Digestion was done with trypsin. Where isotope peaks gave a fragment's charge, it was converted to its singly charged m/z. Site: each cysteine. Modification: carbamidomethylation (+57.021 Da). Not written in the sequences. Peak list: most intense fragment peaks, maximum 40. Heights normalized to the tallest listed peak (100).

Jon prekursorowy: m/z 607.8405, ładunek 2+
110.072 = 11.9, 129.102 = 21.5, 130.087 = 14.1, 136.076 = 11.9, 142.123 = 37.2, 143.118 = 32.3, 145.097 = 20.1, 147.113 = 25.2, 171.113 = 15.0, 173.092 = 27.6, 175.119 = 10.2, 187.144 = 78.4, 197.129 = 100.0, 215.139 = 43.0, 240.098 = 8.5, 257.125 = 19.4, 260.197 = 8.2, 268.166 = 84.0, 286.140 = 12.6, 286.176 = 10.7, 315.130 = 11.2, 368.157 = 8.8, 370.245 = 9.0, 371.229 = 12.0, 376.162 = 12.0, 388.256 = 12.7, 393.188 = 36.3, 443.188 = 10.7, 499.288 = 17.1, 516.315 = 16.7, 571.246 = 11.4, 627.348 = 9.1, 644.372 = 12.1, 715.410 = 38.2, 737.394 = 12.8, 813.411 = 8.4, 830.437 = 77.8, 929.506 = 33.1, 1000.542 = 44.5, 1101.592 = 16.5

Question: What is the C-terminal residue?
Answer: Lysine (K).

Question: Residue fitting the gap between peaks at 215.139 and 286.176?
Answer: The spacing of 71.037 matches alanine (A), whose residue mass is 71.037.

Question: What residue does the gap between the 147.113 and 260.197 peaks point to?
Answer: The gap equals 113.084 and corresponds to leucine or isoleucine (L/I), which has a residue mass of 113.084.

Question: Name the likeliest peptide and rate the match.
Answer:
- ITAVDAQQQIK 0.99

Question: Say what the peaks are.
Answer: 129.102 y1-H2O, 130.087 y1-NH3, 143.118 int AV-CO, 145.097 int TA-CO, 147.113 y1, 171.113 int AV, 173.092 int TA, 187.144 a2, 197.129 b2-H2O, 215.139 b2, 257.125 int QQ, 260.197 y2, 268.166 b3-H2O, 286.140 int AVD, 286.176 b3, 315.130 int DAQ, 370.245 y3-H2O, 371.229 y3-NH3, 388.256 y3, 443.188 int DAQQ, 499.288 y4-NH3, 516.315 y4, 627.348 y5-NH3, 644.372 y5, 715.410 y6, 813.411 y7-NH3, 830.437 y7, 929.506 y8, 1000.542 y9, 1101.592 y10

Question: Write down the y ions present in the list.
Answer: y1, y2, y3, y4, y5, y6, y7, y8, y9 and y10.

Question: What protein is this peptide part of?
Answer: Ran-binding protein 3 (LOC118261883, A0A9R0CTH2, Spodoptera frugiperda), residues 297 to 307 (other genes whose proteins hold it: 1).

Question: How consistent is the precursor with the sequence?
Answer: Calculated m/z 607.8406 implies an error of -0.2 ppm.